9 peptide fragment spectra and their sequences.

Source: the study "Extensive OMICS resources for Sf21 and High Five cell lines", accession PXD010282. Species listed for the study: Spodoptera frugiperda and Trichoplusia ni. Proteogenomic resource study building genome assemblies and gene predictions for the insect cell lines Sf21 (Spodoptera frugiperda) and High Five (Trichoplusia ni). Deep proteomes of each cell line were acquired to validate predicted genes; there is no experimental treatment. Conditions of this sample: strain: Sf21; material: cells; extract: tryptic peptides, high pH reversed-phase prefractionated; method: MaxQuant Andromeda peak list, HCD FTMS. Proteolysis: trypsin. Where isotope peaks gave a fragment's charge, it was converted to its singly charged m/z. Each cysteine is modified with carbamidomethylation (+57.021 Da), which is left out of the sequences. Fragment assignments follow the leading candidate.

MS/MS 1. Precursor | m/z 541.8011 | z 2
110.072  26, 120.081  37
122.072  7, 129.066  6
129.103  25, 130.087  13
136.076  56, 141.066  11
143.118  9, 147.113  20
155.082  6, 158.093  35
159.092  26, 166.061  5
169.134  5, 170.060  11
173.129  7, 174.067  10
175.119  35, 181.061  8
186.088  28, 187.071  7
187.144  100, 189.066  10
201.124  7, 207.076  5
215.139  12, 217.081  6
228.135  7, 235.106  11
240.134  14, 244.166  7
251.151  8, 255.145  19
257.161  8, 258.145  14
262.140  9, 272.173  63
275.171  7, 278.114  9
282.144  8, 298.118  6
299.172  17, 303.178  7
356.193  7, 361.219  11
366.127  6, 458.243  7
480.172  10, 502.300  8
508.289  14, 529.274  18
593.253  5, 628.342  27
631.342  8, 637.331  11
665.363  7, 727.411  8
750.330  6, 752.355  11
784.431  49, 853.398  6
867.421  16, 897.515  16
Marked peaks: 175.119 y1, 272.173 y2, 529.274 y5, 628.342 y6, 727.411 y7, 784.431 y8, 897.515 y9, 186.088 b2, 299.172 b3, 356.193 b4, 255.145 y2-NH3, 282.144 b3-NH3, 665.363 b8-NH3, 158.093 a2, 228.135 internal VAG
First choice: NALGVVAGEPR (prob. 99%)

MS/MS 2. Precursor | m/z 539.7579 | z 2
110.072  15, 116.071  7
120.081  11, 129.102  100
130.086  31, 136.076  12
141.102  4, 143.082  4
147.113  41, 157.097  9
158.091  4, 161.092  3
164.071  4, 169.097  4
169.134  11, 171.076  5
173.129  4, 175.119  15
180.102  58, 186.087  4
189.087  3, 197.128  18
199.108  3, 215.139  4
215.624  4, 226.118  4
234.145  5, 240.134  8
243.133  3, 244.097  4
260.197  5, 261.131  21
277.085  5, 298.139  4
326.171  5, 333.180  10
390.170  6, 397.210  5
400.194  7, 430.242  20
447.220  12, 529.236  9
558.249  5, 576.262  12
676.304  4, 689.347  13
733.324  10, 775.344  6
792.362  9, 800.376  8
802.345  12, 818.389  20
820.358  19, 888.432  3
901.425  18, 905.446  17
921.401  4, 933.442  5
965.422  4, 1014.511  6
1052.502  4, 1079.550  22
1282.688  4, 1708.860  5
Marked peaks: 147.113 y1, 333.180 y3, 447.220 y4, 576.262 y5, 689.347 y6, 818.389 y7, 965.422 y8, 390.170 b3, 129.102 y1-H2O, 130.086 y1-NH3, 558.249 y5-H2O, 800.376 y7-H2O, 901.425 y8-CH4SO, 197.128 b2-CH4SO, 326.171 b3-CH4SO
First choice: LM(ox)ELENADK (prob. 99%)

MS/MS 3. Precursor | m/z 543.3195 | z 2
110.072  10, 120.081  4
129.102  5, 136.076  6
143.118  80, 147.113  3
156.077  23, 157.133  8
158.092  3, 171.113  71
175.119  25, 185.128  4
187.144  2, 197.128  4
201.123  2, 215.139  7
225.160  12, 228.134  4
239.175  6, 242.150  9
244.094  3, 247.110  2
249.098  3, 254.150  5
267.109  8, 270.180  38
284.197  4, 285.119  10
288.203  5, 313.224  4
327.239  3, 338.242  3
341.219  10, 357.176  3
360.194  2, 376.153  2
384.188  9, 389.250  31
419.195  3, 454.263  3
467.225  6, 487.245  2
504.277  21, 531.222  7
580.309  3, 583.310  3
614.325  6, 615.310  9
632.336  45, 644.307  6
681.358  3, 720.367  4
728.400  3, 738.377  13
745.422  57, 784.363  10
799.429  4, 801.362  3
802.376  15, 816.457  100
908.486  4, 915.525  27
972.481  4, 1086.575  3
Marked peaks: 175.119 y1, 288.203 y2, 389.250 y3, 504.277 y4, 632.336 y5, 745.422 y6, 816.457 y7, 915.525 y8, 171.113 b2, 270.180 b3, 341.219 b4, 158.092 y1-NH3, 614.325 y5-H2O, 615.310 y5-NH3, 728.400 y6-NH3, 799.429 y7-NH3, 143.118 a2, 313.224 a4, 157.133 internal AL-CO, 185.128 internal AL, 187.144 internal TL-CO, 197.128 internal TL-H2O, 215.139 internal TL, 242.150 internal LQ, 244.094 internal QD, 284.197 internal LVA, 357.176 internal LQD
First choice: GLVALQDTLR (prob. 99%)

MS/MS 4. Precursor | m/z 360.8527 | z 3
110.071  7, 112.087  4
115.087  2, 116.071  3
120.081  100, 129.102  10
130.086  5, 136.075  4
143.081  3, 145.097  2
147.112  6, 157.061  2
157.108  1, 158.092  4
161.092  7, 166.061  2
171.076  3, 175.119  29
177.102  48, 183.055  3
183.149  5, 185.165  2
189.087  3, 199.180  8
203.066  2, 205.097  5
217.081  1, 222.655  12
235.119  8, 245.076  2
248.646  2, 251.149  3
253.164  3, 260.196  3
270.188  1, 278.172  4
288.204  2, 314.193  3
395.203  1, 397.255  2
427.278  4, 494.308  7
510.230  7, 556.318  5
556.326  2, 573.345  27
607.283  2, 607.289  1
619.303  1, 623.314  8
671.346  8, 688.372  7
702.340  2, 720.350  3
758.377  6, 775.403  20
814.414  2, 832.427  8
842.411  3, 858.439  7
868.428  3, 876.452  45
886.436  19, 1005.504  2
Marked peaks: 175.119 y1, 222.655 y3++, 573.345 y4, 688.372 y5, 775.403 y6, 876.452 y7, 205.097 b2, 157.108 y1-H2O, 158.092 y1-NH3, 314.193 y2-NH3, 427.278 y3-NH3, 556.318 y4-NH3, 278.172 y4-H2O++, 671.346 y5-NH3, 758.377 y6-NH3, 858.439 y7-H2O, 1005.504 y8-H2O, 177.102 a2, 161.092 internal TS-CO, 171.076 internal TS-H2O, 189.087 internal TS, 203.066 internal SD, 217.081 internal DE-CO, 245.076 internal DE, 112.087 immonium R-NH3, 120.081 immonium F
First choice: GFTSDELRR (prob. 99%)

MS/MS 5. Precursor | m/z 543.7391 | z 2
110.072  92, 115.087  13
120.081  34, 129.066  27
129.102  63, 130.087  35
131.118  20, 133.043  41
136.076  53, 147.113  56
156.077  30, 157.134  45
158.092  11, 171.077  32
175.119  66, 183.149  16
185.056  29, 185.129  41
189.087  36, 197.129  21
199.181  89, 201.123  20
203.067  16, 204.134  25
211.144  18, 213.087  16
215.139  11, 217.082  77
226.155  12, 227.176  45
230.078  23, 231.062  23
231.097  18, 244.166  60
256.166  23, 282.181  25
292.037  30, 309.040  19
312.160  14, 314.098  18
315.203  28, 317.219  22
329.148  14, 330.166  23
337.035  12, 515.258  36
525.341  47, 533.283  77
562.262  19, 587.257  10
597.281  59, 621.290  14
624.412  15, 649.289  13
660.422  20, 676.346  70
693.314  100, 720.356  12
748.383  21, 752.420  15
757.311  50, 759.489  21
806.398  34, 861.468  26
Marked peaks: 175.119 y1, 597.281 y5, 757.311 y6, 217.082 b2, 330.166 b3, 158.092 y1-NH3, 533.283 y5-CH4SO, 693.314 y6-CH4SO, 806.398 y7-CH4SO, 312.160 b3-H2O, 189.087 a2, 120.081 immonium F, 133.043 immonium C(cam)
First choice: TDLCGFM(ox)AR (prob. 99%)

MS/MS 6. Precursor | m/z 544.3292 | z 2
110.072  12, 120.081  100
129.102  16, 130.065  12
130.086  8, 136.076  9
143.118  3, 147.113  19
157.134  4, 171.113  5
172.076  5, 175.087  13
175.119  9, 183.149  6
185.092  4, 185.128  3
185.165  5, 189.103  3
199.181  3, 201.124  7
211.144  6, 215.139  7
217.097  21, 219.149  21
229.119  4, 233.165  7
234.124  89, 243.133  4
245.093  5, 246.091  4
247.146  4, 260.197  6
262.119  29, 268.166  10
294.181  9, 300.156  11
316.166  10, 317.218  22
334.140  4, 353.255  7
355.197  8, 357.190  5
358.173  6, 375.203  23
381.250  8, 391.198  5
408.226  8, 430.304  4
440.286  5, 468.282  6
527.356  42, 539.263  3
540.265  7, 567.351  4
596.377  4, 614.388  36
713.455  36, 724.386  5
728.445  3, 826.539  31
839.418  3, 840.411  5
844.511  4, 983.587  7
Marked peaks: 147.113 y1, 260.197 y2, 317.218 y3, 430.304 y4, 527.356 y5, 614.388 y6, 713.455 y7, 826.539 y8, 262.119 b2, 375.203 b3, 129.102 y1-H2O, 130.086 y1-NH3, 596.377 y6-H2O, 245.093 b2-NH3, 357.190 b3-H2O, 358.173 b3-NH3, 234.124 a2, 143.118 internal LG-CO, 171.113 internal LG, 183.149 internal PL-CO, 185.092 internal SP, 211.144 internal PL, 268.166 internal PLG, 355.197 internal SPLG, 381.250 internal PLGL, 120.081 immonium F
First choice: NFLVSPLGLK (prob. 99%)

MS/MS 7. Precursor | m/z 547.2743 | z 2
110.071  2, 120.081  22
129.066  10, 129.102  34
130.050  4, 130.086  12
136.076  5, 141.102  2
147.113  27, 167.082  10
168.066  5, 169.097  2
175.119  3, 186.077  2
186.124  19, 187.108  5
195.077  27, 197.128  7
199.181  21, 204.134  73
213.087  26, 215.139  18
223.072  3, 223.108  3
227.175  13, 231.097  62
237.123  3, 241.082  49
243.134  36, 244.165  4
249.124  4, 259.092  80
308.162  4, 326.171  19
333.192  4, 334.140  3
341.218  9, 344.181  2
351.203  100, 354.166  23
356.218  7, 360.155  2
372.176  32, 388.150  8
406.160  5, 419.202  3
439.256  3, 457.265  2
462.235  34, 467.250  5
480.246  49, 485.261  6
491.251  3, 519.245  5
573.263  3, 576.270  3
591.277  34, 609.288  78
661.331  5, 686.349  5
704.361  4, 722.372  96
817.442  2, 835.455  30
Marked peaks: 147.113 y1, 204.134 y2, 351.203 y3, 480.246 y4, 609.288 y5, 722.372 y6, 835.455 y7, 259.092 b2, 372.176 b3, 485.261 b4, 129.102 y1-H2O, 130.086 y1-NH3, 186.124 y2-H2O, 187.108 y2-NH3, 333.192 y3-H2O, 462.235 y4-H2O, 591.277 y5-H2O, 704.361 y6-H2O, 817.442 y7-H2O, 241.082 b2-H2O, 354.166 b3-H2O, 467.250 b4-H2O, 231.097 a2, 344.181 a3, 457.265 a4, 199.181 internal IL-CO, 215.139 internal EI-CO, 227.175 internal IL, 243.134 internal EI, 334.140 internal EFG, 356.218 internal EIL, 388.150 internal EEF-H2O, 406.160 internal EEF, 519.245 internal LEEF, 120.081 immonium F
First choice: EEILEEFGK (prob. 99%)

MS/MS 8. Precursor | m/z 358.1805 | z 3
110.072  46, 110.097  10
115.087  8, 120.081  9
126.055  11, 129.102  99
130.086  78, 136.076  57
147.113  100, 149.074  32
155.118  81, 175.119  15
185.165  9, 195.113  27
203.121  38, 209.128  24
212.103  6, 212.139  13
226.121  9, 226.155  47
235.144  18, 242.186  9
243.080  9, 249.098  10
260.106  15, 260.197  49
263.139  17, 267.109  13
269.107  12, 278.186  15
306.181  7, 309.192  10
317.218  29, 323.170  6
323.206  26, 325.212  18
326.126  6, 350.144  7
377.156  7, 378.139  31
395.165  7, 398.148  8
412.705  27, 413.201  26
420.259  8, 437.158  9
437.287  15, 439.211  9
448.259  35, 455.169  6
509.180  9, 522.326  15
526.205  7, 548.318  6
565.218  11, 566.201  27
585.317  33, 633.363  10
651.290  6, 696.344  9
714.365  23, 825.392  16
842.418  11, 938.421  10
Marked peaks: 147.113 y1, 260.197 y2, 317.218 y3, 448.259 y4, 585.317 y5, 714.365 y6, 842.418 y7, 129.102 y1-H2O, 130.086 y1-NH3, 242.186 y2-H2O, 696.344 y6-H2O, 825.392 y7-NH3, 412.705 y7-H2O++, 413.201 y7-NH3++, 203.121 a2, 326.126 internal HMG, 377.156 internal QEH-H2O, 395.165 internal QEH, 398.148 internal EHM, 439.211 internal HMGL, 455.169 internal EHMG, 526.205 internal MQEH, 110.072 immonium H
First choice: VMQEHMGLK (prob. 99%)

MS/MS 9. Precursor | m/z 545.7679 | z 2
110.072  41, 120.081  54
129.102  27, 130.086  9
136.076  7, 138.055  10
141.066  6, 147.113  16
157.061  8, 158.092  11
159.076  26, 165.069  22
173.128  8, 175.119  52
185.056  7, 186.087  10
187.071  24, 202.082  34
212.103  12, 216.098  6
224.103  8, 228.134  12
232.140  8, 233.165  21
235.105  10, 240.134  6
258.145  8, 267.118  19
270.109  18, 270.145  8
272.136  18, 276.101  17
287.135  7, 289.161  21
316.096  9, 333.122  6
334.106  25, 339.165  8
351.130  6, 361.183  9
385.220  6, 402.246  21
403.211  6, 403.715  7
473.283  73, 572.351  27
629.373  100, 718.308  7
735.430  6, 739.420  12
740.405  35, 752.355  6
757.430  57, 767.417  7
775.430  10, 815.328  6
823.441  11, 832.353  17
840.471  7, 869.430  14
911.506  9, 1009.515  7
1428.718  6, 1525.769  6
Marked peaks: 175.119 y1, 289.161 y2, 402.246 y3, 473.283 y4, 572.351 y5, 629.373 y6, 757.430 y7, 187.071 b2, 334.106 b3, 158.092 y1-NH3, 272.136 y2-NH3, 385.220 y3-NH3, 740.405 y7-NH3, 840.471 y8-CH4SO, 911.506 y9-CH4SO, 270.109 b3-CH4SO, 316.096 b3-H2O, 159.076 a2, 186.087 internal QG, 228.134 internal LN, 276.101 internal M(ox)Q, 333.122 internal M(ox)QG
First choice: DAM(ox)QGVALNR (prob. 99%)